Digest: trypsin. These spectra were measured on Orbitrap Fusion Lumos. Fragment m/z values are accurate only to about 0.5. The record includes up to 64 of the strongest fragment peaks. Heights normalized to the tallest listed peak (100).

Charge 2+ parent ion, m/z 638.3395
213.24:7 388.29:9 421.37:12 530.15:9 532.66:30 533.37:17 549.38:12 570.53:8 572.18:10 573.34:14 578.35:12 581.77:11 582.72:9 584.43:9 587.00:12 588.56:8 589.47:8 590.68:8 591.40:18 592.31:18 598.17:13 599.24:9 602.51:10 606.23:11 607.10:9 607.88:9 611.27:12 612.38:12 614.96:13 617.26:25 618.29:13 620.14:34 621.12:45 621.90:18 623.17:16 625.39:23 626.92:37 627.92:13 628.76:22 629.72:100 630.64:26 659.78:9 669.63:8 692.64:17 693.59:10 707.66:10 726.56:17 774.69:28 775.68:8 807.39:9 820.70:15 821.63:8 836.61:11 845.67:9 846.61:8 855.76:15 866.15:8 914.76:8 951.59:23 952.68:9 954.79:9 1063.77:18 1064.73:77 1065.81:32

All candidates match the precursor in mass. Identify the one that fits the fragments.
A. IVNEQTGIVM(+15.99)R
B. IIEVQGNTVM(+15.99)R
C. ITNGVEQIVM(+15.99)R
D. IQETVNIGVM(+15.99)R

A - IVNEQTGIVM(+15.99)R.

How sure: 99%
Ions assigned:
629.72 → parent-18^2
532.66 → y9^2
1063.77 → y9
591.40 → y5
692.64 → y6
855.76 → b8
820.70 → y7
421.37 → y3
584.43 → b5
954.79 → b9
821.63 → y7 M+1
213.24 → b2